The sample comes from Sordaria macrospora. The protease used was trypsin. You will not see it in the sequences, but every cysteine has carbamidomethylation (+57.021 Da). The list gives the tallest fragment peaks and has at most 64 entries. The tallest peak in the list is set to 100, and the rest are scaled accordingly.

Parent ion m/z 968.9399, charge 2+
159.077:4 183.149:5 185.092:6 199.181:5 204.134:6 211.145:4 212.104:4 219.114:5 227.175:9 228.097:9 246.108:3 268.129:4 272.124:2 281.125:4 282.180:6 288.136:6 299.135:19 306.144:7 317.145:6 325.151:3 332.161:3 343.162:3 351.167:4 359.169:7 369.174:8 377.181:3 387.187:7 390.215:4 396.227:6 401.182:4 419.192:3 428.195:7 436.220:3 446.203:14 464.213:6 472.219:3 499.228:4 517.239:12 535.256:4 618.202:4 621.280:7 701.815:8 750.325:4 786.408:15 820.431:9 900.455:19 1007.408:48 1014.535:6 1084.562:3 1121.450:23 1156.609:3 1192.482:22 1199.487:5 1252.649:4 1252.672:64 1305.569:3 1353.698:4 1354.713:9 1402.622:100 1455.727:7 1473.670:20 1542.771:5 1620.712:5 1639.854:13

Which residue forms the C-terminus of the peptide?
Lysine, symbol K.

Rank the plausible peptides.
SASAFAPIANPCECAWGK, 99%

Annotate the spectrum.
  204.134 y2
  390.215 y3
  621.280 y5
  750.325 y6
  1007.408 y8
  1121.450 y9
  1192.482 y10
  1305.569 y11
  1402.622 y12
  701.815 y12++
  1473.670 y13
  159.077 b2
  246.108 b3
  317.145 b4
  464.213 b5
  535.256 b6
  228.097 b3-H2O
  299.135 b4-H2O
  446.203 b5-H2O
  517.239 b6-H2O
  436.220 a5
  183.149 internal PI-CO
  211.145 internal PI
  212.104 internal NP
  219.114 internal AF
  282.180 internal API
  288.136 internal SAF-H2O
  306.144 internal SAF
  377.181 internal ASAF
  396.227 internal PIAN
  618.202 internal PCECA

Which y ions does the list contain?
y2, y3, y5, y6, y8, y9, y10, y11, y12 and y13.

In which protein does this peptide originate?
S-formylglutathione hydrolase (SMACR_02251, A0A8S8ZJR2), residues 276 to 293.

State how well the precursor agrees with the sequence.
Calculated m/z 968.9377 implies an error of +2.3 ppm.